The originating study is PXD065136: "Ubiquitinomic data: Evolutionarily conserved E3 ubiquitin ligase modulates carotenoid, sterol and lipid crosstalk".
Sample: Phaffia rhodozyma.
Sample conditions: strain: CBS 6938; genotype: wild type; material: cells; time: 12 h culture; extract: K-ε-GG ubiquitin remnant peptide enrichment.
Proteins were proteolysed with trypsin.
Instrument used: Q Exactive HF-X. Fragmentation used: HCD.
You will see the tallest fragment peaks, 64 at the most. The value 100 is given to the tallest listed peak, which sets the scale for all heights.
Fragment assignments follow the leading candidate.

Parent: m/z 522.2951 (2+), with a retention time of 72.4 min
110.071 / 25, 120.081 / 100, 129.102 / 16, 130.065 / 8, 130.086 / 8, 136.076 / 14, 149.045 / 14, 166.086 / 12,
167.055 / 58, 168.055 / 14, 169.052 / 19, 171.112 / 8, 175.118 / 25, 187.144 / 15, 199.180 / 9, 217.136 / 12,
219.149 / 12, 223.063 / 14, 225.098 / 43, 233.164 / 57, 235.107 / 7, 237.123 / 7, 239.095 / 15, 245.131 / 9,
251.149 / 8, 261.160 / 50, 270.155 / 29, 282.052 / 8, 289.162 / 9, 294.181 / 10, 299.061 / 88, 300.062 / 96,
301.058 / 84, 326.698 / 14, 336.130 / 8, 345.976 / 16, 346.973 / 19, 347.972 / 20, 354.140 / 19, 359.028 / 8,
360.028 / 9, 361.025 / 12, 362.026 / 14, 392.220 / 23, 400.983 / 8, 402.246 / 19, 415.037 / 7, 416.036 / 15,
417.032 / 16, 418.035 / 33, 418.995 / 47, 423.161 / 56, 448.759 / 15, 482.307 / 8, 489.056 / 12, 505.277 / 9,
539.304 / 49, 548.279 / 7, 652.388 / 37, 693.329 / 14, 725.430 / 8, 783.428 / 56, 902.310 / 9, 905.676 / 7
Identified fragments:
| m/z | ion |
|---|---|
| 175.118 | y1 +R |
| 289.162 | y2 +N |
| 402.246 | y3 +L |
| 539.304 | y4 +H |
| 270.155 | y4^2 |
| 652.388 | y5 +L |
| 326.698 | y5^2 |
| 783.428 | y6 +M |
| 392.220 | y6^2 |
| 448.759 | y7^2 +L |
| 261.160 | b2 +FL |
| 233.164 | a2 |
| 110.071 | imm. H |
| 120.081 | imm. F |
Leading candidate: FLMLHLNR
Chance of being right: 99%
Next best: none found
Precursor mass error: +1.0 ppm
Cleavages seen: 7 of 7
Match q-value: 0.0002
Neutral mass: 1042.576 Da